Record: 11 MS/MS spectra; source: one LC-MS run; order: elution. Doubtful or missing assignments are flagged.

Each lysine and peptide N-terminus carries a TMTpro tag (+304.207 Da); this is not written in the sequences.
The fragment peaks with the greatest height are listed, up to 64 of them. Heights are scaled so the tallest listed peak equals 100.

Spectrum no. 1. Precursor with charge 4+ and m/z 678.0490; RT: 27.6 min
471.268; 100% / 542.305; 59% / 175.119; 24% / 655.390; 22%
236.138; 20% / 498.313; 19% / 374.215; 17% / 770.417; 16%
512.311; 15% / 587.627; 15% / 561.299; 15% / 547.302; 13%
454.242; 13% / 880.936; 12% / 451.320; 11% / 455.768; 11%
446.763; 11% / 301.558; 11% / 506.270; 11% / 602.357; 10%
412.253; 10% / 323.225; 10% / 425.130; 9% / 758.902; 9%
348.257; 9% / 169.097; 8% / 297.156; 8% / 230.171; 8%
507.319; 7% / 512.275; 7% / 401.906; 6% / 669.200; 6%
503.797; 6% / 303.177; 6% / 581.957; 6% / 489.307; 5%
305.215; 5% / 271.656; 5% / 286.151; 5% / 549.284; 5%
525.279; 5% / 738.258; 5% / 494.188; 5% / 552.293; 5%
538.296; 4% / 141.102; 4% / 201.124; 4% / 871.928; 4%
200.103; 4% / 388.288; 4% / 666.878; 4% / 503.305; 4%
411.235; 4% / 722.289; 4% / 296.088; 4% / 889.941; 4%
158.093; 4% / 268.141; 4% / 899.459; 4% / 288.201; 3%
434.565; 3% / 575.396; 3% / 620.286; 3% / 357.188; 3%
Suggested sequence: RRHS(ph)SLPT(ph)ES(ph)DEDIAPAQR (0.85)
Chemical formula: C96[13C]7H173N32[15N]2O45P3
Source protein: AP-3 complex subunit delta-1 (Ap3d1, O54774)
Labelled peaks:
141.102 internal-AP-CO
158.093 y1-NH3
169.097 internal-AP
175.119 y1
200.103 internal-AQ
201.124 internal-SL
236.138 y4++
271.656 y5++
286.151 y2-NH3
297.156 internal-PAQ
303.177 y2
305.215 cleaved tag
357.188 y3-NH3
374.215 y3
412.253 b4-H3PO4++
454.242 y4-NH3
455.768 b5-H3PO4++
471.268 y4
512.311 b6-H3PO4++
525.279 y5-NH3
542.305 y5
552.293 b6-H2O++
561.299 b6++
655.390 y6
770.417 y7
899.459 y8

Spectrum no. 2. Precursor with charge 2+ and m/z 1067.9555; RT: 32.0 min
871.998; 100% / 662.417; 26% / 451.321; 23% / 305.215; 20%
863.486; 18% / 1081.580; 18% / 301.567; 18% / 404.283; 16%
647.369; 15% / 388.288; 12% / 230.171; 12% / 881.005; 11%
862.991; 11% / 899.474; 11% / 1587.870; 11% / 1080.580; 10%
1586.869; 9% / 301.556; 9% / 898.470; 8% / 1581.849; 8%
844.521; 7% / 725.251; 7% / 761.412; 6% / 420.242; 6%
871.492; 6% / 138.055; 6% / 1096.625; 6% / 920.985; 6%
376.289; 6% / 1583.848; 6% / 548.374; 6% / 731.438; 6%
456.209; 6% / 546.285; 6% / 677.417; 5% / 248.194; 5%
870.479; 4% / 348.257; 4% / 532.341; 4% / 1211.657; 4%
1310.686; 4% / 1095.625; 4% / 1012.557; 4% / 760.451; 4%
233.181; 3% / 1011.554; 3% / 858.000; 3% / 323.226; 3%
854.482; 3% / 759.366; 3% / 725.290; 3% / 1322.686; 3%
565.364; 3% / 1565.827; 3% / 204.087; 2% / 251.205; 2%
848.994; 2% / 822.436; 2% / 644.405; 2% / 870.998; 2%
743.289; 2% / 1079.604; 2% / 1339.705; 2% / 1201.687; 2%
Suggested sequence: unidentified

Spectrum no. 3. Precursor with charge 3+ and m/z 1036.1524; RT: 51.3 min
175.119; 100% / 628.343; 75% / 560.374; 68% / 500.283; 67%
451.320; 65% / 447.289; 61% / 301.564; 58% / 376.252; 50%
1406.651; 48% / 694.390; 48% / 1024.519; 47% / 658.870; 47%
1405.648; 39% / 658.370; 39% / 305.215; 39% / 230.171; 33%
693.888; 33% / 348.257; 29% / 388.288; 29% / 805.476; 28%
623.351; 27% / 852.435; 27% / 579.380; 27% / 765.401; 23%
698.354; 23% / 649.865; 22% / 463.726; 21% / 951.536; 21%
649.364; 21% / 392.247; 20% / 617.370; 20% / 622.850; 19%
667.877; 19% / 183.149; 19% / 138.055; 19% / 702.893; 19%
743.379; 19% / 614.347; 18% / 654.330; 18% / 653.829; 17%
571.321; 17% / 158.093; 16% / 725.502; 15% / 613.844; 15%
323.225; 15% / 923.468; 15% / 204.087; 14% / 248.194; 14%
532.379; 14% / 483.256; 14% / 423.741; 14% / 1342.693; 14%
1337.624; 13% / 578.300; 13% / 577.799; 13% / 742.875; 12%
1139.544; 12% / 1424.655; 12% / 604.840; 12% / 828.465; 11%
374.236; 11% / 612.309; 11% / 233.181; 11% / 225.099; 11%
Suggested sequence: SRS(ph)QTPLSTAAVSS(ph)QDTASHGAPLDR selected as M+2 (0.35) or SRSQT(ph)PLSTAAVSS(ph)QDTASHGAPLDR selected as M+2 (0.35) or SRS(ph)QTPLSTAAVS(ph)SQDTASHGAPLDR selected as M+2 (0.10) or SRSQT(ph)PLSTAAVS(ph)SQDTASHGAPLDR selected as M+2 (0.10)
Positional isomers that this scan does not fully resolve.
Source protein: Regulating synaptic membrane exocytosis protein 1 (Rims1, Q99NE5)
Labelled peaks (best match):
158.093 y1-NH3
175.119 y1
305.215 cleaved tag
392.247 b1
423.741 b5-H3PO4++
463.726 b5-H2O++
483.256 y4-NH3
500.283 y4
571.321 y5
577.799 b7++
578.300 b7++ iso1
612.309 b8-H2O++
617.370 b3-H3PO4
622.850 b9-H3PO4++
623.351 b9-H3PO4++ iso1
628.343 y6
658.370 b10-H3PO4++
658.870 b10-H3PO4++ iso1
693.888 b11-H3PO4++
694.390 b11-H3PO4++ iso1
698.354 b10-H2O++
742.875 b11++
743.379 b11++ iso1
765.401 y7
852.435 y8
923.468 y9
1024.519 y10
1139.544 y11

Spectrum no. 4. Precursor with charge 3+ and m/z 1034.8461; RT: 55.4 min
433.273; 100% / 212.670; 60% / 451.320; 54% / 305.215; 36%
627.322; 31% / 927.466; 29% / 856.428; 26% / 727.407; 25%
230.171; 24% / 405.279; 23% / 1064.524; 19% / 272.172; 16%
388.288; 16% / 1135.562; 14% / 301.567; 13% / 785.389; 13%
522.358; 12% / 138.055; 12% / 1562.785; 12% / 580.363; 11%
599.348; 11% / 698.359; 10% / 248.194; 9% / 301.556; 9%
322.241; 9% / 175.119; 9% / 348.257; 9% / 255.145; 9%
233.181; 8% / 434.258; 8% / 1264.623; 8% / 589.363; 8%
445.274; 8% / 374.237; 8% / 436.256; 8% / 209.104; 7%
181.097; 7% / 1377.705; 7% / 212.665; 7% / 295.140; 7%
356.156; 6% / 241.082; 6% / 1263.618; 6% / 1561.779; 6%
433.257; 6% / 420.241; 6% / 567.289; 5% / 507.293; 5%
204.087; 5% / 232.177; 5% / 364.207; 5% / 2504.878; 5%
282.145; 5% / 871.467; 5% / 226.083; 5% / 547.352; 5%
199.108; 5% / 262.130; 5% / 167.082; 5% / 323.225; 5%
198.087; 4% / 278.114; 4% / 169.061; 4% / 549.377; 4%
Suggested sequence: QPS(ph)QPTTSQSLGQLQAHAASAPGSNPR selected as M+2 (0.90)
Chemical formula: C120[13C]7H208N39[15N]2O47P
Labelled peaks:
175.119 y1
181.097 internal-PT-H2O
199.108 internal-PT
209.104 internal-AH
255.145 y2-NH3
272.172 y2
305.215 cleaved tag
356.156 internal-PGSN
405.279 a1
433.273 b1
599.348 b3-H3PO4
627.322 y6
698.359 y7
727.407 b4-H3PO4
785.389 y8
856.428 y9
927.466 y10
1064.524 y11
1135.562 y12
1263.618 y13
1264.623 y13 iso1
1561.779 y16
1562.785 y16 iso1

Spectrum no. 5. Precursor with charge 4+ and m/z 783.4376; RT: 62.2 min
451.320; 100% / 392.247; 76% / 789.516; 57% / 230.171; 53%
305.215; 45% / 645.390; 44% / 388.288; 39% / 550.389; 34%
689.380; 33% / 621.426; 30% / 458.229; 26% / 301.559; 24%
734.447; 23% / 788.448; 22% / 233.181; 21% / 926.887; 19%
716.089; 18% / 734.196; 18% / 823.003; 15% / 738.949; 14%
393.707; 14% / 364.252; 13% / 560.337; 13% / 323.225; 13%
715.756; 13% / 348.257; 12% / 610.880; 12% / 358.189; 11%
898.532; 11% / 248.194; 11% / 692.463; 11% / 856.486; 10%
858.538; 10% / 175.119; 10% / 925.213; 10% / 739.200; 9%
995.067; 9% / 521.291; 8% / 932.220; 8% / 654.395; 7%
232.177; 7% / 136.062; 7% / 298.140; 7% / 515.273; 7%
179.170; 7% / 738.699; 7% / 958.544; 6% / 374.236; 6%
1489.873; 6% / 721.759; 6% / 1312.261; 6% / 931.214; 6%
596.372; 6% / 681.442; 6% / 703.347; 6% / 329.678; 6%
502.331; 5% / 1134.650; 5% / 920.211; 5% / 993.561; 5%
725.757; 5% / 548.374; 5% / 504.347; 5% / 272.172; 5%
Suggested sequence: SPAEVKS(ph)PGEAKS(ph)PAAVK selected as M+1 (0.99)
Chemical formula: C108[13C]28H231N25[15N]8O44P2
Source protein: Neurofilament heavy polypeptide (Nefh, P19246)
Labelled peaks:
298.140 internal-PAE
305.215 cleaved tag
364.252 a1
392.247 b1
451.320 y1
504.347 internal-AK
550.389 y2
560.337 b3
610.880 b6++
621.426 y3
645.390 b7-H3PO4++
681.442 y8-H3PO4++
689.380 b4
692.463 y4
788.448 b5
789.516 y5
823.003 y11-H3PO4++
858.538 y6-H3PO4

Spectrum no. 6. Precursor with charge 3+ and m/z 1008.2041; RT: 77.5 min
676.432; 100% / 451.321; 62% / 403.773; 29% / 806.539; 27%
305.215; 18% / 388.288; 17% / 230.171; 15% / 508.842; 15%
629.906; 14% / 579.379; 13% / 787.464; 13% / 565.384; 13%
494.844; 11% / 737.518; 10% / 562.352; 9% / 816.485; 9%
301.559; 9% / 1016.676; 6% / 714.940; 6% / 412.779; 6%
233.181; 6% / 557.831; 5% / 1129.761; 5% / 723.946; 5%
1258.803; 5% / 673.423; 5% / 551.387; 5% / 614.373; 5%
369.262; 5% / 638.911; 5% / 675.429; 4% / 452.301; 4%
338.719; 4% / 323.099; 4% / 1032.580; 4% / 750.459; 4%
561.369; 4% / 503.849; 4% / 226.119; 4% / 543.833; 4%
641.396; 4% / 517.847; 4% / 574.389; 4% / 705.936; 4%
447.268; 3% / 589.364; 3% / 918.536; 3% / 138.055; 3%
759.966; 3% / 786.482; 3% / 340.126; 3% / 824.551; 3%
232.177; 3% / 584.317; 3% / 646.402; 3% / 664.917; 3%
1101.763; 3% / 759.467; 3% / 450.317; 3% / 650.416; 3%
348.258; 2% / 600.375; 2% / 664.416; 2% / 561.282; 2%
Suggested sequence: KS(ph)PLIESTANMENNQPQK selected as M+1 (0.99)
Chemical formula: C108[13C]21H217N28[15N]6O43PS
Source protein: Protein phosphatase 1 regulatory subunit 12A (Ppp1r12a, Q9DBR7)
Labelled peaks:
226.119 internal-QP
305.215 cleaved tag
338.719 y3++
369.262 b1++
403.773 b2-H3PO4++
451.321 y1
452.301 b3-H3PO4++
508.842 b4-H3PO4++
557.831 b4++
561.369 y2-H2O
562.352 y2-NH3
565.384 b5-H3PO4++
579.379 y2
614.373 b5++
629.906 b6-H3PO4++
673.423 b7-H3PO4++
676.432 y3
723.946 b8-H3PO4++
737.518 b1
759.467 b9-H3PO4++
759.966 b9-H3PO4++ iso1
786.482 y4-H2O
787.464 y4-NH3
806.539 b2-H3PO4
816.485 b10-H3PO4++
918.536 y5
1016.676 b4-H3PO4
1032.580 y6
1129.761 b5-H3PO4
1258.803 b6-H3PO4

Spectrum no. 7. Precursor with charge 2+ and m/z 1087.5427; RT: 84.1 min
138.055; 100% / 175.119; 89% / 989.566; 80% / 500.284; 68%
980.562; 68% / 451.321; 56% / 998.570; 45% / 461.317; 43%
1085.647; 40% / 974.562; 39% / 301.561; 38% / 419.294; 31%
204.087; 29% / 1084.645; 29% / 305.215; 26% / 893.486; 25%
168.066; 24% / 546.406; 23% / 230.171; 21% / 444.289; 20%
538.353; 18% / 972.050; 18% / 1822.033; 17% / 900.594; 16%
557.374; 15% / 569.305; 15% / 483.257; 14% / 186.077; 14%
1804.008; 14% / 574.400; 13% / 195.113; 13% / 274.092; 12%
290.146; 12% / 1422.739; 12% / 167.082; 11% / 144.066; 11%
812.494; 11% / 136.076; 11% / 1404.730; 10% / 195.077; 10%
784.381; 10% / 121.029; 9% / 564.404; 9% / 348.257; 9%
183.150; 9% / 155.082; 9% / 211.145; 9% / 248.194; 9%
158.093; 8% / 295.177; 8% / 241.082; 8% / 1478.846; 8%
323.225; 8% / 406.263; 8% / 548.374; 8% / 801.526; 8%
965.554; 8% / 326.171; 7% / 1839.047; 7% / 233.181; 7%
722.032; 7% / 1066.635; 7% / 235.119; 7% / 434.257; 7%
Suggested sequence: RIPSAVSS(ph)PLNS(ph)PLDR selected as M+1 (0.65) or RIPSAVS(ph)SPLNS(ph)PLDR selected as M+1 (0.10) or RIPS(ph)AVSSPLNS(ph)PLDR selected as M+1 (0.05)
Positional isomers that this scan does not fully resolve.
Labelled peaks (best match):
158.093 y1-NH3
175.119 y1
290.146 y2
305.215 cleaved tag
326.171 internal-PLD
461.317 b1
483.257 y4-NH3
500.284 y4
546.406 a2
557.374 b2-NH3
569.305 y5-H3PO4
574.400 b2
812.494 b5-NH3
893.486 y8-H3PO4
1084.645 b8-H3PO4
1085.647 b8-H3PO4 iso1

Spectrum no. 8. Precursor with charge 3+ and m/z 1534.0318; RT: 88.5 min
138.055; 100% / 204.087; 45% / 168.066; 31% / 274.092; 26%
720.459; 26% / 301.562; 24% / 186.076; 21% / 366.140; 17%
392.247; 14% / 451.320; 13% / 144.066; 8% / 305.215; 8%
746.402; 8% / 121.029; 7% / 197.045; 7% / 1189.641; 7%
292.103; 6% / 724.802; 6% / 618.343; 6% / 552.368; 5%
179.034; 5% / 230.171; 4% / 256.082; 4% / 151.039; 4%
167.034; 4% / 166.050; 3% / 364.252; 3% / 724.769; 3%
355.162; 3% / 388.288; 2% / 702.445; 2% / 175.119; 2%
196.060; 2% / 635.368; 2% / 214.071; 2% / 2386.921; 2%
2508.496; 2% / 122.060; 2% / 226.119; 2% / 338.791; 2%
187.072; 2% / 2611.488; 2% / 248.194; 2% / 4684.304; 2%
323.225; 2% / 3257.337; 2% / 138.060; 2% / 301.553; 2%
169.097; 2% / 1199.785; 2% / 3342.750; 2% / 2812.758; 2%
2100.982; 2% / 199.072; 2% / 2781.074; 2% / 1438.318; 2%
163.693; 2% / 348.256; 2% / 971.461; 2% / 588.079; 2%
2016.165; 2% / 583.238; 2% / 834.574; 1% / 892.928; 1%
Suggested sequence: SPEQPAESDT(ph)PSELELSGHGPAAEAS(ph)GAAGDPADADPATK selected as M+1 (0.15) or SPEQPAES(ph)DT(ph)PSELELSGHGPAAEASGAAGDPADADPATK selected as M+1 (0.10) or SPEQPAESDT(ph)PSELELS(ph)GHGPAAEASGAAGDPADADPATK selected as M+1 (0.05) or SPEQPAES(ph)DTPSELELSGHGPAAEAS(ph)GAAGDPADADPATK selected as M+1 (0.05)
Positional isomers that this scan does not fully resolve.
Labelled peaks (best match):
305.215 cleaved tag
364.252 a1
392.247 b1
451.320 y1
552.368 y2
618.343 b3
702.445 y4-H2O
720.459 y4
746.402 b4
1189.641 y9

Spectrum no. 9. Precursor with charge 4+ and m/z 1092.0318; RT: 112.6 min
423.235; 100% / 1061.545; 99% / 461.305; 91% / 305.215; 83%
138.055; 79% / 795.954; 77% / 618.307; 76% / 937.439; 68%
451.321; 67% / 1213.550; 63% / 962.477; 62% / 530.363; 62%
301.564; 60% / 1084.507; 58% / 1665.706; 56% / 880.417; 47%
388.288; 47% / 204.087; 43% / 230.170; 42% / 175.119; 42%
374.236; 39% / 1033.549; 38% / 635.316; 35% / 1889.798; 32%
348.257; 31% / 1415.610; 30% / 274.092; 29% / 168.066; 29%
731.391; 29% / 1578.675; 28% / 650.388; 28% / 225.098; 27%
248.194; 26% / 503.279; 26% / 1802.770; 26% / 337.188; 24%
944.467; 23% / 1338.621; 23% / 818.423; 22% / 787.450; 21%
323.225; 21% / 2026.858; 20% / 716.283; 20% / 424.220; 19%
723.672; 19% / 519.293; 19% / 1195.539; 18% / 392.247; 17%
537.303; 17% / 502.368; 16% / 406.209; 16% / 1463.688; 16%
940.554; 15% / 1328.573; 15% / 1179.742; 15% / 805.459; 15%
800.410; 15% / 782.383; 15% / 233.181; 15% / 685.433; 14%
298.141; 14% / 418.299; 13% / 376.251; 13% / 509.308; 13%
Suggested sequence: S(ph)EDLSSGVPKPPAASILHSHSYSDEFGPSGTDFTR selected as M+1 (0.99)
Chemical formula: C176[13C]14H290N45[15N]4O66P
Source protein: Ras/Rap GTPase-activating protein SynGAP (Syngap1, F6SEU4)
Labelled peaks:
175.119 y1
225.098 internal-HS
305.215 cleaved tag
337.188 internal-PPAA
406.209 y3-NH3
423.235 y3
424.220 internal-PPAAS
502.368 internal-PK-CO
503.279 b2-H3PO4
530.363 internal-PK
537.303 internal-PPAASI
618.307 b3-H3PO4
716.283 b3
731.391 b4-H3PO4
795.954 b10-H3PO4++
818.423 b5-H3PO4
880.417 y8
937.439 y9
962.477 b7-H3PO4
1061.545 b8-H3PO4
1084.507 y10
1195.539 y11-H2O
1213.550 y11
1328.573 y12
1338.621 y25++
1415.610 y13
1578.675 y14
1665.706 y15
1802.770 y16
1889.798 y17
2026.858 y18

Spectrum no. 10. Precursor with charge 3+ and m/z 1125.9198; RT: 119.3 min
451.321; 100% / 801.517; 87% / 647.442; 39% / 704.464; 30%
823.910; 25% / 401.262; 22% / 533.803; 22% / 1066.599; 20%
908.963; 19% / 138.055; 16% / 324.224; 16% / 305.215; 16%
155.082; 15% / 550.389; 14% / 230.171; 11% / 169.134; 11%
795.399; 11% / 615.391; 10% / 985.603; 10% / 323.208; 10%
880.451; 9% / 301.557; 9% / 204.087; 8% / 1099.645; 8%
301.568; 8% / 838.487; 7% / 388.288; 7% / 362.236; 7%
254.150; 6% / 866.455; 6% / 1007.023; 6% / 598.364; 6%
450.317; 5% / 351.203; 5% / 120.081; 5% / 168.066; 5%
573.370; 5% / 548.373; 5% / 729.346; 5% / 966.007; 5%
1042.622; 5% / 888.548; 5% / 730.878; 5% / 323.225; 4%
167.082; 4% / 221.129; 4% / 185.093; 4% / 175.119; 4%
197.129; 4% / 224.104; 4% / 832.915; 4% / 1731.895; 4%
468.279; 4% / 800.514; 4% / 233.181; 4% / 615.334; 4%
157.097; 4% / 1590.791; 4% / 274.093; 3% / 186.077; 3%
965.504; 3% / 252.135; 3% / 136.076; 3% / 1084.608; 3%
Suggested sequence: GPRPGS(ph)LDYSSGEGLGLTFGGPSPGPVK selected as M+1 (0.95)
Chemical formula: C135[13C]14H235N34[15N]4O48P
Source protein: SH3 and multiple ankyrin repeat domains protein 3 (Shank3, Q4ACU6)
Labelled peaks:
120.081 immonium F
136.076 immonium Y
155.082 internal-PG
157.097 internal-PS-CO
167.082 internal-PS-H2O
169.134 internal-PV-CO
185.093 internal-PS
197.129 internal-PV
252.135 internal-PGP
254.150 internal-GPV
305.215 cleaved tag
324.224 y3++
351.203 internal-PGPV
362.236 b1
401.262 y5++
451.321 y1
533.803 b8-H3PO4++
550.389 y2
598.364 b3-NH3
615.334 b9-H3PO4++
615.391 b3
647.442 y3
704.464 y4
730.878 b12-H3PO4++
795.399 b13-H3PO4++
801.517 y5
823.910 b14-H3PO4++
838.487 b6-H3PO4
880.451 b15-H3PO4++
888.548 y6
908.963 b16-H3PO4++
965.504 b17-H3PO4++
966.007 b17-H3PO4++ iso1
985.603 y7
1042.622 y8
1066.599 b8-H3PO4
1099.645 y9

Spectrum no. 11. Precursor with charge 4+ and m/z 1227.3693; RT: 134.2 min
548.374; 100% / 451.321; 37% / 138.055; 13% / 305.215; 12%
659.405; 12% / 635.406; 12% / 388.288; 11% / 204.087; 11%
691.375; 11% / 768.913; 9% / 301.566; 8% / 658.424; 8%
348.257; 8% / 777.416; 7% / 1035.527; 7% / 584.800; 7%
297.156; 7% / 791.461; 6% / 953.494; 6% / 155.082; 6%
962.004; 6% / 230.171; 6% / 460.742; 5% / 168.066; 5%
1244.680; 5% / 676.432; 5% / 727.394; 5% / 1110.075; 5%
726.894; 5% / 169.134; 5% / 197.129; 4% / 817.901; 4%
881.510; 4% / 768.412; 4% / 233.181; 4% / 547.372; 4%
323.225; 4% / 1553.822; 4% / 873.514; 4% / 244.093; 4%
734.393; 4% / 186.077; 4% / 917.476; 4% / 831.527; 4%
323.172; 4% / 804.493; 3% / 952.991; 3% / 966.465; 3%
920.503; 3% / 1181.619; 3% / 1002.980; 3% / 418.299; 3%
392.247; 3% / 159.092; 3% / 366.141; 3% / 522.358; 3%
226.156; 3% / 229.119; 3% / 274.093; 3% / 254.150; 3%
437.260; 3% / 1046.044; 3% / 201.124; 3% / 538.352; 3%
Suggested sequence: LRTES(ph)IEEHATPNSAPAQWPGVSSLIN(deam)LLSSAQDEDQPK selected as M+1 (0.45) or LRTES(ph)IEEHATPNSAPAQWPGVSSLINLLSSAQDEDQPK selected as M+2 (0.30) or LRTES(ph)IEEHATPNSAPAQWPGVSSLINLLSSAQ(deam)DEDQPK selected as M+1 (0.10)
Deamidation and a 13C precursor both add about 1 Da.
Source protein: DmX-like protein 2 (Dmxl2, Q8BPN8)
Labelled peaks (best match):
155.082 internal-PG
159.092 immonium W
201.124 internal-SL
229.119 internal-IN(deam)
244.093 internal-QD
254.150 internal-PGV
297.156 internal-PAQ
305.215 cleaved tag
418.299 b1
437.260 b5-H3PO4++
451.321 y1
548.374 y2
658.424 b3-NH3
659.405 y3-NH3
676.432 y3
691.375 b9-H3PO4++
726.894 b10-H3PO4++
727.394 b10-H3PO4++ iso1
777.416 b11-H3PO4++
791.461 y4
804.493 b4
873.514 b5-H3PO4
920.503 y5
962.004 b15-H3PO4++
966.465 b14-H2O++
1035.527 y6
1046.044 b17-H3PO4++
1110.075 b18-H3PO4++
1244.680 b8-H3PO4
1553.822 b11-H3PO4

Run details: The sample material stems from Mus musculus. Brains lysed, digested, labeled with 16 TMT tags and pooled; basic pH RP fractionation, 95% phosphopeptide enrichment and 5% whole proteome; nano-LC 2.5 h (proteome) or 4 h (phospho) gradient on Q Exactive HF. Enzyme used for proteolysis: trypsin. Spectra from Q Exactive HF, fragmentation method HCD.